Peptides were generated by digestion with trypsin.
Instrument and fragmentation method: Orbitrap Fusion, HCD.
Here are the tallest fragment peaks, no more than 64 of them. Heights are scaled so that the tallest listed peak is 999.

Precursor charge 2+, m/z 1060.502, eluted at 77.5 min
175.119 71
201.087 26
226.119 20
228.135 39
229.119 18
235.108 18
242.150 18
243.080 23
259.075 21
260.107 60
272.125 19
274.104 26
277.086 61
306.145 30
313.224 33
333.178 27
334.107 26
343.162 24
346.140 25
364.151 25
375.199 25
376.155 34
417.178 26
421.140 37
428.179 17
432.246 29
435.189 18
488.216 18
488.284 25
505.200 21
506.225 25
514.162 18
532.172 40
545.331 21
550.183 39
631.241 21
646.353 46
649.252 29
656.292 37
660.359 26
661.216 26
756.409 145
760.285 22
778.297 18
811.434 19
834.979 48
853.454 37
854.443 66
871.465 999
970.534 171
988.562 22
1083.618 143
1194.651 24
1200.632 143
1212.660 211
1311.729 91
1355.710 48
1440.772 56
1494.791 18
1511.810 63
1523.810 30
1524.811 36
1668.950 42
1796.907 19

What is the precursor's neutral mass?
Evaluating 2 × (m/z − 1.00728) gives 2118.989 Da.

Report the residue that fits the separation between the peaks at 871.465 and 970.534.
The step is 99.069; valine (V) has residue mass 99.068 and matches it.

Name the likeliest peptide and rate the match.
MQSGEM[Oxidation]EVELVPQGTLAER
Match confidence: 0.95

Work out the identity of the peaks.
y1 = 175.119, y3 = 375.199, y4 = 488.284, y6 = 646.353, y8 = 871.465, y9 = 970.534, y10 = 1083.618, y11 = 1212.660, y12 = 1311.729, y13 = 1440.772, b2 = 260.107, y8-H2O = 853.454, y8-NH3 = 854.443, y11-H2O = 1194.651, y14-CH4SO = 1523.810, y17-CH4SO = 1796.907, b2-NH3 = 243.080, internal-PQ = 226.119, internal-EV = 229.119, internal-EM[Oxidation]-H2O = 259.075, internal-SGE = 274.104, internal-EM[Oxidation] = 277.086, internal-GEM[Oxidation] = 334.107, internal-M[Oxidation]EV = 376.155, internal-SGEM[Oxidation] = 421.140, internal-EM[Oxidation]EV = 505.200, y14-CH4SO iso1 = 1524.811
Probable co-eluting peptide: EAYAAVEANPSENIDIVGEK/2 at m/z 1060.01, with b2 = 201.087, y3 = 333.178, b3 = 364.151, y4 = 432.246, b4 = 435.189, b5 = 506.225, y5 = 545.331, y6 = 660.359